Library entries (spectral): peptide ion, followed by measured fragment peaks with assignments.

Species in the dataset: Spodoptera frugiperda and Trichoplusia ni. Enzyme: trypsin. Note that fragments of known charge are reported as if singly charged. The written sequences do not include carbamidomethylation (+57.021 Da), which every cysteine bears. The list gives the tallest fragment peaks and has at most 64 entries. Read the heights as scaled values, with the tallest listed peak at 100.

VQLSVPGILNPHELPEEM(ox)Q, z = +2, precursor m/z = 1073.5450
117.102 / 12
120.081 / 7
129.102 / 5
143.118 / 6
147.076 / 7 = y1
147.113 / 6
155.081 / 6
171.113 / 6
174.066 / 5
175.119 / 6
201.123 / 5
211.108 / 16 = b2-17
212.102 / 7
214.155 / 5
228.134 / 100 = b2
230.077 / 5
235.119 / 5
242.150 / 7
244.165 / 9
268.165 / 21 = int. PGI
282.181 / 24
287.150 / 9
294.111 / 8 = y2
294.147 / 5
311.171 / 9
341.218 / 21 = b3
364.160 / 4 = int. PHE
381.249 / 8 = int. PGIL
387.133 / 9
393.213 / 8
396.224 / 11
410.239 / 41 = b4-18
428.251 / 11 = b4
458.169 / 8
477.245 / 5 = int. PHEL
478.264 / 6
495.293 / 11 = int. PGILN
509.310 / 8 = b5-18
585.249 / 8 = y5-64
591.280 / 5
649.247 / 24 = y5
660.345 / 7
704.370 / 4
729.404 / 7
746.444 / 7
762.330 / 6 = y6
841.423 / 5
858.447 / 22
861.468 / 7
943.536 / 5
954.511 / 5
964.431 / 4 = y8-64
971.530 / 40
1028.435 / 8 = y8
1061.491 / 12 = y9-64
1125.487 / 15 = y9
1197.630 / 5
1326.675 / 7
1391.671 / 9
1555.776 / 26 = y14-64
1601.764 / 7 = y14-18
1619.773 / 38 = y14
1930.929 / 11
2148.069 / 27
How sure: secure, 99%